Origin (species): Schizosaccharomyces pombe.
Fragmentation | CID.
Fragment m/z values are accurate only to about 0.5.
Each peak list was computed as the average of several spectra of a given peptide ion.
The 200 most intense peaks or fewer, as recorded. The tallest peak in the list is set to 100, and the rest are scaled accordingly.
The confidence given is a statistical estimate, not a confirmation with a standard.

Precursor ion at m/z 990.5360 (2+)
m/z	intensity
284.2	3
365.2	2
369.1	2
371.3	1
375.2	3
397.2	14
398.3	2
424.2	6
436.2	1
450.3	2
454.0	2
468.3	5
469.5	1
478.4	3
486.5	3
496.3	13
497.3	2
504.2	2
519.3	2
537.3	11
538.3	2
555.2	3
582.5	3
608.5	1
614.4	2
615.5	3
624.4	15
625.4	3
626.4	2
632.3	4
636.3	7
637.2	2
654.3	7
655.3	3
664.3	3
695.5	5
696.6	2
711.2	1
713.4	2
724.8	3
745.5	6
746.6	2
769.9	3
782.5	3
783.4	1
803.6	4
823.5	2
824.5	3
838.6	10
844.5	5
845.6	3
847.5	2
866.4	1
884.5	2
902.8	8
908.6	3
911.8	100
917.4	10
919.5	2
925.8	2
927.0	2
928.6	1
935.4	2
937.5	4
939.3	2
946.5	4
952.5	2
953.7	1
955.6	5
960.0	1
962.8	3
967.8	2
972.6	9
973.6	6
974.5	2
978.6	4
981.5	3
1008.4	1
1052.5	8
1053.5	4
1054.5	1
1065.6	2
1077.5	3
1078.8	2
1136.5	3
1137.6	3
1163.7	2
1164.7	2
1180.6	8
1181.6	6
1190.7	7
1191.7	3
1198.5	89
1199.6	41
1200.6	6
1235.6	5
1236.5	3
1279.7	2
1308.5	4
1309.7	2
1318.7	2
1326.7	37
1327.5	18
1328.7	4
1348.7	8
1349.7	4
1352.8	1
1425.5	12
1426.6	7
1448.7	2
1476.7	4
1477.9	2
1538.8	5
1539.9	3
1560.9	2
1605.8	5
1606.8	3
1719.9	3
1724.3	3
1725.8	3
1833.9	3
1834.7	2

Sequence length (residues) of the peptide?
18 residues.

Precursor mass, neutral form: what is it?
1979.057 Da, obtained as 2 × (m/z − 1.00728).

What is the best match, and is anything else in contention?
SAPGELVKPQEVIQELDK
Probability: 0.99
Other candidates: none close

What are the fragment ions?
{"375.2": "y3", "504.2": "y4", "632.3": "y5", "745.5": "y6", "844.5": "y7", "1198.5": "y10", "1326.7": "y11", "1425.5": "y12", "1538.8": "y13", "911.8": "y16++", "555.2": "b6", "654.3": "b7", "782.5": "b8", "1136.5": "b11", "1235.6": "b12", "1348.7": "b13", "1476.7": "b14", "1605.8": "b15", "1833.9": "b17", "917.4": "b17++", "1180.6": "y10-H2O", "424.2": "b5-H2O", "537.3": "b6-H2O", "636.3": "b7-H2O", "538.3": "b6-H2O iso1", "637.2": "b7-H2O iso1", "655.3": "b7 iso1", "746.6": "y6 iso1", "783.4": "b8 iso1", "845.6": "y7 iso1", "1137.6": "b11 iso1", "1199.6": "y10 iso1", "1236.5": "b12 iso1", "1327.5": "y11 iso1", "1349.7": "b13 iso1", "1426.6": "y12 iso1", "1539.9": "y13 iso1", "1606.8": "b15 iso1"}

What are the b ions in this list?
b6, b7, b8, b11, b12, b13, b14, b15 and b17.